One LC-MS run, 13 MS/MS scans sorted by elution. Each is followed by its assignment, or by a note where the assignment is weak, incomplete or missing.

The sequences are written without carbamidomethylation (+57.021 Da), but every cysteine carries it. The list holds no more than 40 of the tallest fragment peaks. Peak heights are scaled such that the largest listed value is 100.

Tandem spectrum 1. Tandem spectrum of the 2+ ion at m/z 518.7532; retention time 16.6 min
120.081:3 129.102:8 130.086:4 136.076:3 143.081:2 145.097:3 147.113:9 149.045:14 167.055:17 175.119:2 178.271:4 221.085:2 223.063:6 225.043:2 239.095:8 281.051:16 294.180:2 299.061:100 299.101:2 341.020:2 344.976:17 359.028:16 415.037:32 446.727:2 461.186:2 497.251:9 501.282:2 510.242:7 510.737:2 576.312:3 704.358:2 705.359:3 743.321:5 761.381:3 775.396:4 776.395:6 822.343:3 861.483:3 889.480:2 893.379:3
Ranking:
* [Carbamyl]-TCRPGQFK	40%
Observed mass: 1035.492 Da
Identified fragments:
120.081  imm F
129.102  y1-H2O
130.086  y1-NH3
147.113  y1
294.180  y2
446.727  y7^2+
461.186  b3
510.242  p-NH3^2+
576.312  y5
743.321  b6

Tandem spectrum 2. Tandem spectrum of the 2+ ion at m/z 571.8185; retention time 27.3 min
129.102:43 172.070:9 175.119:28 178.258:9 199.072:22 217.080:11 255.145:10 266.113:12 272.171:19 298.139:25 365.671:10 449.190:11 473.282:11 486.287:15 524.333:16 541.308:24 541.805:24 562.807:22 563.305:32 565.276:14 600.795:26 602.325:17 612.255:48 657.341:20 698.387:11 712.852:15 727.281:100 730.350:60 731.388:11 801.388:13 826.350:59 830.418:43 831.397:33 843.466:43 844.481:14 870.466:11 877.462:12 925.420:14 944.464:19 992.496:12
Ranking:
* [Carbamyl]-QKLQELQGR	90%
Theoretical neutral mass: 1141.6204 Da; Protein: Apolipoprotein A-I (Apoa1, Q00623); Location: 155-163; Observed mass: 1141.622 Da
Identified fragments:
172.070  b1
175.119  y1
272.171  a2
473.282  y4
486.287  y8^2+
541.308  b4
562.807  p-H2O^2+
563.305  p-NH3^2+
602.325  y5
843.466  y7

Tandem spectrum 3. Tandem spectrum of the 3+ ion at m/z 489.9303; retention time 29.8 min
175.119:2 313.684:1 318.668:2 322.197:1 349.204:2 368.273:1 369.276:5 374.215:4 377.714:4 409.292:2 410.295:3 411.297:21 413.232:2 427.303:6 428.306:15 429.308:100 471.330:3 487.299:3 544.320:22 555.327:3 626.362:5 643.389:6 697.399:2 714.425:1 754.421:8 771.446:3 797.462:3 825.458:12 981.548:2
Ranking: no peptide assigned
Observed mass: 1466.769 Da

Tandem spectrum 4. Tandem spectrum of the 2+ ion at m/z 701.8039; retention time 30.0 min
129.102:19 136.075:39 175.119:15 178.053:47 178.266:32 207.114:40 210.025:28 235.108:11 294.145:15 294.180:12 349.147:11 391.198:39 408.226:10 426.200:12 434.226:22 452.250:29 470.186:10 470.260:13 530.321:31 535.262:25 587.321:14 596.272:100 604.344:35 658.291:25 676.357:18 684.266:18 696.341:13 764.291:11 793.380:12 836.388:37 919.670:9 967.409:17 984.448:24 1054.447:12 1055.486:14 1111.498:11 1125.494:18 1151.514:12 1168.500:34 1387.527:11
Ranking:
* AYGGSMCAK[Carbamyl]CVR	90%
Theoretical neutral mass: 1401.5952 Da; Protein: Large ribosomal subunit protein eL34 (Rpl34, Q9D1R9); Location: 77-88; Observed mass: 1401.593 Da
Identified fragments:
136.075  imm Y
175.119  y1
207.114  a2
235.108  b2
349.147  b4
434.226  y3
676.357  y5
836.388  y6
967.409  y7
1054.447  y8
1111.498  y9
1168.500  y10

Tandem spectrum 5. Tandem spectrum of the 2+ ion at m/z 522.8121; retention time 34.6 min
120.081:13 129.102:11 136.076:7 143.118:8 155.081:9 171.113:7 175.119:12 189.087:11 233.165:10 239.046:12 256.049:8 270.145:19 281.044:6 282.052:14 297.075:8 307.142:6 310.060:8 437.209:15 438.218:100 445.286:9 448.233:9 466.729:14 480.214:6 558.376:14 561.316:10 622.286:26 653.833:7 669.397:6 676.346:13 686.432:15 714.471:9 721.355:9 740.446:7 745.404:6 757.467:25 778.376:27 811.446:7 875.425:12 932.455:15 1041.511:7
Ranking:
* STVAQLVK[Carbamyl]R	90%
Theoretical neutral mass: 1043.6087 Da; Protein: ATP synthase F(1) complex subunit alpha, mitochondrial (Atp5f1a, Q03265); Location: 254-262; Observed mass: 1043.610 Da
Identified fragments:
175.119  y1
189.087  b2
270.145  b3-H2O
445.286  y3
558.376  y4
669.397  y5-NH3
686.432  y5
740.446  y6-NH3
757.467  y6

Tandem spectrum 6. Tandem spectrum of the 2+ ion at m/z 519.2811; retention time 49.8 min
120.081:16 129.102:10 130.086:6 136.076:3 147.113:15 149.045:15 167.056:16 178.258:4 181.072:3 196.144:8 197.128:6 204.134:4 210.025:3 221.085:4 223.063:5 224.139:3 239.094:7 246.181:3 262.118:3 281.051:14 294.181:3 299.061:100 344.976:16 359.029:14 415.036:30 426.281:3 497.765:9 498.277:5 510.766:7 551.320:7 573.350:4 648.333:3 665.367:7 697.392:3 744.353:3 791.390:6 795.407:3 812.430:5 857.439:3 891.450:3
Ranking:
* [Carbamyl]-RLLFCTGK	45%
* [Carbamyl]-RLIFCTGK	15%
Mass alone cannot separate the I and L versions.
Observed mass: 1036.548 Da
Identified fragments for the first candidate:
120.081  imm F
129.102  y1-H2O
130.086  y1-NH3
147.113  y1
204.134  y2
426.281  b3
510.766  p-NH3^2+
573.350  b4
891.450  b7

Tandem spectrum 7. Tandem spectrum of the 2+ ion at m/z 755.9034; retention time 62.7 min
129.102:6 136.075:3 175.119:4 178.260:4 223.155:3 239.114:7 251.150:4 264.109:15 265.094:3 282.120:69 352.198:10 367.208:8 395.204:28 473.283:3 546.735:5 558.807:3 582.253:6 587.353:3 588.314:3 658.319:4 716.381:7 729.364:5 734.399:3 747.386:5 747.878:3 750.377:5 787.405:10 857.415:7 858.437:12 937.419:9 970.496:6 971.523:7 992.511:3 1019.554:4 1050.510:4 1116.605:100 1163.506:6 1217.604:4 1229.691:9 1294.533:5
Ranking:
* [Carbamyl]-THLPGFVEQAGALK	40%
Observed mass: 1509.792 Da
Identified fragments:
129.102  y1-H2O
223.155  internal-HL-CO
251.150  internal-HL
264.109  b2-H2O
282.120  b2
367.208  a3
395.204  b3
558.807  y11^2+
587.353  y6
658.319  internal-PGFVEQ
747.386  p-NH3^2+
1019.554  y10
1116.605  y11
1229.691  y12

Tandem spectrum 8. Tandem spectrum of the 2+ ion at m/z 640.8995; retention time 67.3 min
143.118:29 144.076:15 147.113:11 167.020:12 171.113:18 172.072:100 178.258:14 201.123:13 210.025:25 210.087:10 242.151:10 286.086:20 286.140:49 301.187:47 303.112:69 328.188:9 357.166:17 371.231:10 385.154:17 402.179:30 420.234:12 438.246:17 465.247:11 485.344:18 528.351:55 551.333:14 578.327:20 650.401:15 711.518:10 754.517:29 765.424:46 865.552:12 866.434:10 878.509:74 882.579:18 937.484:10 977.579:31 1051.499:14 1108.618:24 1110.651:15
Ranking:
* AVDLQILPK[Carbamyl]IK	85%
Theoretical neutral mass: 1279.7864 Da; Protein: Large ribosomal subunit protein eL6 (Rpl6, P47911); Location: 260-270; Observed mass: 1279.784 Da
Identified fragments:
143.118  a2
147.113  y1
171.113  b2
286.140  b3
328.188  internal-VDL
528.351  y4
754.517  y6
865.552  y7-NH3
882.579  y7

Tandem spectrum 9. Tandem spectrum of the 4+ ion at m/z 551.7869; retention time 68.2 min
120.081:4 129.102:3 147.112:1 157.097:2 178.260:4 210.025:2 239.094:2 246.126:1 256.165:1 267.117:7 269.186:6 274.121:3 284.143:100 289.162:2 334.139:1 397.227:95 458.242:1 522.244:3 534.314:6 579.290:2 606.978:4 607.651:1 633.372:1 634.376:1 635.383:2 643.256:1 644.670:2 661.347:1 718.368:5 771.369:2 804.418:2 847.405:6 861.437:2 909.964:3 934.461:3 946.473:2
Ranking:
* EIMRHDPHKLVEGCLVGGR as its M+1 isotope	90%
Theoretical neutral mass: 2202.1150 Da; Protein: NADH dehydrogenase [ubiquinone] flavoprotein 1, mitochondrial (Ndufv1, Q91YT0); Location: 129-147; Observed mass: 2203.118 Da (M+1 peak)
Identified fragments:
289.162  y3
458.242  y16^4+
661.347  y6
718.368  y7
847.405  y8
946.473  y9

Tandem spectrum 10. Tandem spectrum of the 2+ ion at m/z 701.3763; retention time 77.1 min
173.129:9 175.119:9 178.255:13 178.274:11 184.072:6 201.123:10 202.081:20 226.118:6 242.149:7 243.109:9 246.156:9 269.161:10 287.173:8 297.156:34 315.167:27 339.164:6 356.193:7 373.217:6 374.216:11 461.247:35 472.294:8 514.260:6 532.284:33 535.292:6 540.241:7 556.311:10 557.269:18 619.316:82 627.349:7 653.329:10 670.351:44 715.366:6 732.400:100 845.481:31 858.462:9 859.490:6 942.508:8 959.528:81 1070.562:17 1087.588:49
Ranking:
* [Carbamyl]-ASLQNLLSASQAR	80%
Observed mass: 1400.738 Da
Identified fragments:
173.129  internal-SL-CO
175.119  y1
184.072  b2-H2O
201.123  internal-SL
202.081  b2
242.149  internal-LQ
243.109  internal-QN
246.156  y2
287.173  a3
297.156  b3-H2O
315.167  b3
356.193  internal-LQN
374.216  y3
461.247  y4
532.284  y5
535.292  y10-H2O^2+
540.241  b5-NH3
557.269  b5
619.316  y6
653.329  b6-NH3
670.351  b6
715.366  y7-NH3
732.400  y7
845.481  y8
942.508  y9-NH3
959.528  y9
1070.562  y10-NH3
1087.588  y10

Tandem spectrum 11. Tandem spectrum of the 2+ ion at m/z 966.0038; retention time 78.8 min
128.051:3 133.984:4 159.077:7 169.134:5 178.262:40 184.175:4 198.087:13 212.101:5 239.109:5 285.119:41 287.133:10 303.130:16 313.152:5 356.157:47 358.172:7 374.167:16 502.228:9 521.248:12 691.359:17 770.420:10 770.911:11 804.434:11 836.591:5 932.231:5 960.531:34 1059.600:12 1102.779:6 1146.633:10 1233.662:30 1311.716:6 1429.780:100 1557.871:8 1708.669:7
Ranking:
* [Carbamyl]-TASAQPVSSVGVLGLGTMGR	90%
Theoretical neutral mass: 1929.9942 Da; Protein: Peroxisomal bifunctional enzyme (Ehhadh, Q9DBM2); Location: 289-308; Observed mass: 1929.993 Da
Identified fragments:
159.077  internal-AS
198.087  b2-H2O
285.119  b3-H2O
287.133  internal-SAQ
303.130  b3
356.157  b4-H2O
358.172  internal-ASAQ
374.167  b4
502.228  b5
521.248  y5
691.359  y7
770.420  y16-H2O^2+
770.911  y16-NH3^2+
804.434  y8
960.531  y10
1059.600  y11
1146.633  y12
1233.662  y13
1429.780  y15
1557.871  y16

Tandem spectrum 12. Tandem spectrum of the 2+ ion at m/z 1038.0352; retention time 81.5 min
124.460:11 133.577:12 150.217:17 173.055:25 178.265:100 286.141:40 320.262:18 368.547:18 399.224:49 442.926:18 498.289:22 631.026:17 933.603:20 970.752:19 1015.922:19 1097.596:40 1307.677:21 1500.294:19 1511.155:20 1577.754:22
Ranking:
* [Carbamyl]-EIIVTDYTPQNLQELQK	40%
Observed mass: 2074.056 Da
Identified fragments:
173.055  b1
286.141  b2
399.224  b3
498.289  b4
1097.596  y9
1577.754  y13

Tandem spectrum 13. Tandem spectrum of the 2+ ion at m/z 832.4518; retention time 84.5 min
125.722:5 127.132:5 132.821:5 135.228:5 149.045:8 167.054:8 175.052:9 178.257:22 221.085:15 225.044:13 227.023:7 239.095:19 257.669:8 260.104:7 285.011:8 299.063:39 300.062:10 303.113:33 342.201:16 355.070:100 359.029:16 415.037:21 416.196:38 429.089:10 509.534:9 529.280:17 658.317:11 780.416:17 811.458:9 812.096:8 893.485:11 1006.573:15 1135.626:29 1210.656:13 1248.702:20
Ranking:
* [Carbamyl]-MQLLEIITTDKTSK	85%
Theoretical neutral mass: 1662.8862 Da; Protein: Trifunctional enzyme subunit alpha, mitochondrial (Hadha, Q8BMS1); Location: 506-519; Observed mass: 1662.889 Da
Identified fragments:
175.052  b1
303.113  b2
416.196  b3
529.280  b4
658.317  b5
780.416  y7
893.485  y8
1006.573  y9
1135.626  y10
1248.702  y11

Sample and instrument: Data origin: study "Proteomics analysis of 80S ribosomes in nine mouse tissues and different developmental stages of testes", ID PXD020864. Biological source: Mus musculus. Conditions of this sample: material: kidney; time: adult; extract: 80S ribosome (monosome) proteins. The protease here was trypsin. Peptides were fragmented with HCD and the spectra were recorded on Orbitrap Fusion Lumos.